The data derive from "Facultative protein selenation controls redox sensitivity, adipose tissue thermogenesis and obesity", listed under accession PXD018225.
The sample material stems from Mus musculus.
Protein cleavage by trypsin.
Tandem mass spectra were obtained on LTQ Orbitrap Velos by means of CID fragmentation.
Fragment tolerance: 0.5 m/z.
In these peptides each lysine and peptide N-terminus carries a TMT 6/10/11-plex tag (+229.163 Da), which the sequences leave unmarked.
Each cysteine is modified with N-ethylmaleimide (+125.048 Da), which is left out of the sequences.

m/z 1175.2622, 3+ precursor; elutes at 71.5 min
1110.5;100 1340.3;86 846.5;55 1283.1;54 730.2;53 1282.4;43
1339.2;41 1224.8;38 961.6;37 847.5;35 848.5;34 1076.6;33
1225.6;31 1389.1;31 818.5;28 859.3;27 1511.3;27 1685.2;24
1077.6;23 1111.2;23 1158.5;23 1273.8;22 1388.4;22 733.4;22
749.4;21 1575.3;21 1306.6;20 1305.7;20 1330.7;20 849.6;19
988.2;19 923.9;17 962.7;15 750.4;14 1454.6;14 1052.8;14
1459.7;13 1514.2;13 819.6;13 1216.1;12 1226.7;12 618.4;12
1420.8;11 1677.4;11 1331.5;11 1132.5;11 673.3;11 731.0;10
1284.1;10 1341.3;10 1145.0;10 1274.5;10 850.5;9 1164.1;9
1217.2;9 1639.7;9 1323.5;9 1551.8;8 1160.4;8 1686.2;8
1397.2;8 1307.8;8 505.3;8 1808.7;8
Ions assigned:
y2+	505.3
y3+	618.4
y4+	749.4
y5+	848.5
y6+	961.6
y7+	1076.6
y9+	1305.7
y10+	1420.8
b4+	733.4
b5+	846.5
b11++	730.2
b13++	859.3
b14++	923.9
b15++	988.2
b16++	1052.8
b17++	1110.5
b19++	1224.8
b20++	1282.4
b22++	1388.4
a5+	818.5
b18-NH3++ or b18-H2O++	1158.5
b19-NH3++ or b19-H2O++	1216.1
b5+ isotope	847.5
y5+ isotope	849.6
y6+ isotope	962.7
y7+ isotope	1077.6
y9+ isotope	1306.6
Potential peptides:
1. RIPHIPGTLEDEEEEEDNDDIVMLEK (near certain)
Formula: C145[13C]8H245N35[15N]2O55S
Error: +5.8 ppm
Explained intensity: 54%
Bond coverage: 14 of 25
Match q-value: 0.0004
Protein's organism: Mus musculus
Observed mass: 3522.765 Da
Residues the ladder does not order: R1-H4, P6-D11, N18-D19, E25-K26